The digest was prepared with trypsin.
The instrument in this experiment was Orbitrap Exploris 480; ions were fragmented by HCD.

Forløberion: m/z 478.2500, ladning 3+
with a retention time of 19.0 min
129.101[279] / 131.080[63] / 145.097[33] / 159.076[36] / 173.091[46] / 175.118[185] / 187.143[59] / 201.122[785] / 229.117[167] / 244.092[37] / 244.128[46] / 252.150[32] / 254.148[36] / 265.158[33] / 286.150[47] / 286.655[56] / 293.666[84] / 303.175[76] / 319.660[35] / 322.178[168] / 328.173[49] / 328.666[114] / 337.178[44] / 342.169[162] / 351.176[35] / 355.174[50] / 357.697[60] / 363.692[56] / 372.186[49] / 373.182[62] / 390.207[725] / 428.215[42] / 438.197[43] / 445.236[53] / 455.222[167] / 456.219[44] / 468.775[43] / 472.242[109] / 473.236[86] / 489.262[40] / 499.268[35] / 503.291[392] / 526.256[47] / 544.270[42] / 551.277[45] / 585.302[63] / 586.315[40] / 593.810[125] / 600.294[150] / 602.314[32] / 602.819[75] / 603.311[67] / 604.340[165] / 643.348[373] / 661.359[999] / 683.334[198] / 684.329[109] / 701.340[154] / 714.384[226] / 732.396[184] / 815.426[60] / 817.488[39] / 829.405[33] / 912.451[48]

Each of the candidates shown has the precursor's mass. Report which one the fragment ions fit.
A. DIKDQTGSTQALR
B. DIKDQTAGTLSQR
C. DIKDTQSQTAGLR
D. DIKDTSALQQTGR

Chosen: B (DIKDQTAGTLSQR).

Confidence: 0.99
Matched peaks: 131.080: internal GT-28, 145.097: internal TA-28, 159.076: internal GT, 173.091: internal TA, 175.118: y1, 201.122: a2, 229.117: b2, 244.092: internal DQ, 244.128: internal KD, 252.150: y4(2+), 286.150: y2-17, 293.666: y5-18(2+), 303.175: y2, 322.178: y6-18(2+), 342.169: b6-18(2+), 351.176: b6(2+), 357.697: y7-18(2+), 372.186: internal KDQ, 373.182: y3-17, 390.207: y3, 472.242: b4, 473.236: internal KDQT, 503.291: y4, 593.810: y11-18(2+), 600.294: b5, 602.819: y11(2+), 604.340: y5, 643.348: y6-18, 661.359: y6, 683.334: b6-18, 701.340: b6, 714.384: y7-18, 732.396: y7, 815.426: y8-18, 829.405: b8, 912.451: b9-18